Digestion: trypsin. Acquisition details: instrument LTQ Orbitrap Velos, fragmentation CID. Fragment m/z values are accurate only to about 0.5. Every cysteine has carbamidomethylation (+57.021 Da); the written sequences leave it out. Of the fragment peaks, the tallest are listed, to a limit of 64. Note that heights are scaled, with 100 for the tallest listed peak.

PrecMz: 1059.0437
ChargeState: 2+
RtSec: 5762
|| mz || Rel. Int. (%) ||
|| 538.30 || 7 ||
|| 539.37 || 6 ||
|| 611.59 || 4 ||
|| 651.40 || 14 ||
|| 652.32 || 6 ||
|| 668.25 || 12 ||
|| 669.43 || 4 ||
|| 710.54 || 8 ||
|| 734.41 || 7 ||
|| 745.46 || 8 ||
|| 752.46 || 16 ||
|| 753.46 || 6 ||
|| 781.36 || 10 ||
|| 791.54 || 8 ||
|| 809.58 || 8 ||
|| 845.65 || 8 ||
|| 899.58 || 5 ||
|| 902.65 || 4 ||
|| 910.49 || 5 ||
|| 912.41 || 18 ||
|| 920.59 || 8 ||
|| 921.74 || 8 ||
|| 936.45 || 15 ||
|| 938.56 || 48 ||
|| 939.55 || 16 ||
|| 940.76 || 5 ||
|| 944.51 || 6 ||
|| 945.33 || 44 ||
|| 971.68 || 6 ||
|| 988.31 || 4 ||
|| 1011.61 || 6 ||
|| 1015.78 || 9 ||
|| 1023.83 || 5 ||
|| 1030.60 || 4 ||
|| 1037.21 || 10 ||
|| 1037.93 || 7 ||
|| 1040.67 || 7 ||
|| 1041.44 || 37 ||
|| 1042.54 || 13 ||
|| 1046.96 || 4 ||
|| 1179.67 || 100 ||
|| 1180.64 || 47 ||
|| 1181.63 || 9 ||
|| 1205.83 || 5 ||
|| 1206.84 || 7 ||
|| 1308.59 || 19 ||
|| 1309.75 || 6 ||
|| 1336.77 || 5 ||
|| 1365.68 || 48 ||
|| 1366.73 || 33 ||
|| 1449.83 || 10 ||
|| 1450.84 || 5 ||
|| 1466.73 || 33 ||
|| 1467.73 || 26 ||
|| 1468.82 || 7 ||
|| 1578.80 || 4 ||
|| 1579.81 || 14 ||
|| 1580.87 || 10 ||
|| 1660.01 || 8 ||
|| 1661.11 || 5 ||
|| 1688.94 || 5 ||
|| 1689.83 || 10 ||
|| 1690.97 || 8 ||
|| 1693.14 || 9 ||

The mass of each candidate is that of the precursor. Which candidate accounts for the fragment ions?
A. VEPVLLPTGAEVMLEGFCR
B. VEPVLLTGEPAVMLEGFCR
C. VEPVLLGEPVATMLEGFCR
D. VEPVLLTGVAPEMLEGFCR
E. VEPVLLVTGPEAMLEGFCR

(B)
Matched b and y ions per candidate: 15 for A, 21 for B, 14 for C, 19 for D and 14 for E.

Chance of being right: 0.99
What each peak is: y5 668.25, y6 781.36, y7 912.41, y8 1011.61, y10 1179.67, y11 1308.59, y12 1365.68, y13 1466.73, y14 1579.81, y17^2+ 945.33, b5 538.30, b6 651.40, b7 752.46, b8 809.58, b9 938.56, b12 1205.83, b13 1336.77, b14 1449.83, b15 1578.80, b8-H2O 791.54, b9-H2O 920.59, a9 910.49, b6 13C 652.32, y5 13C 669.43, b7 13C 753.46, b9 13C 939.55, y10 13C 1180.64, y11 13C 1309.75, y12 13C 1366.73, b14 13C 1450.84, y13 13C 1467.73, y14 13C 1580.87